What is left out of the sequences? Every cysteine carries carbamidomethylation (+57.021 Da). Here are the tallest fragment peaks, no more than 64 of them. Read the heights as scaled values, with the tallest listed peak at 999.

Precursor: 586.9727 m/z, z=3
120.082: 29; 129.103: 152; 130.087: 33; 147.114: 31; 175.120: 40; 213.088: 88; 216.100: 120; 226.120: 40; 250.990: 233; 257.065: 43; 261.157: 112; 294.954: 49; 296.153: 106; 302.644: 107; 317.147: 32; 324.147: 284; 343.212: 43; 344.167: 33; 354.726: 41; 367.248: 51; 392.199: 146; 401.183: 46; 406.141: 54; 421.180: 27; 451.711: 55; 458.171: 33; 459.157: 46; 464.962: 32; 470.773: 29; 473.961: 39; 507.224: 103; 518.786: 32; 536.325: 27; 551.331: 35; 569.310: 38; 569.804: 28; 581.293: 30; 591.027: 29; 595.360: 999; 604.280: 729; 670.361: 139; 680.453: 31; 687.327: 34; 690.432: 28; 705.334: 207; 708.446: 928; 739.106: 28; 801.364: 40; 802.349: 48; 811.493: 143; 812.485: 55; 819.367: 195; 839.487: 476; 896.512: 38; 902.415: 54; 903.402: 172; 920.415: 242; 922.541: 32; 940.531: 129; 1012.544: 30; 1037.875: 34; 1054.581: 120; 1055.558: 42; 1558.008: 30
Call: RPLIDLMTNTPDMNK, secure
Modified residues: none
Molecular formula: C74H127N21O24S2
Precursor mass error: +9.0 ppm
Intensity explained: 79%
Annotated peaks: 595.360 (b5); 708.446 (b6); 604.280 (y5); 839.487 (b7); 920.415 (y8); 705.334 (y6); 819.367 (y7); 903.402 (y8-NH3); 129.103 (y1-H2O); 392.199 (y3); 811.493 (a7); 940.531 (b8); 216.100 (internal TN); 1054.581 (b9); 261.157 (y2); 302.644 (y5++); 507.224 (y4); 213.088 (internal PD); 451.711 (y8-H2O++); 902.415 (y8-H2O); 367.248 (b3); 802.349 (y7-NH3); 401.183 (y7-H2O++); 354.726 (b6++); 801.364 (y7-H2O); 175.120 (b3-H2O++); 569.310 (b10-H2O++); 458.171 (internal PDMN); 130.087 (y1-NH3); 344.167 (y6-H2O++); 317.147 (internal TNT); 518.786 (b9-H2O++); 680.453 (a6); 147.114 (y1); 581.293 (precursor-NH3+++); 470.773 (b8++); 690.432 (b6-H2O); 569.804 (b10-NH3++)

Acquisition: Material from Homo sapiens was analysed. MS/MS fragmentation: HCD.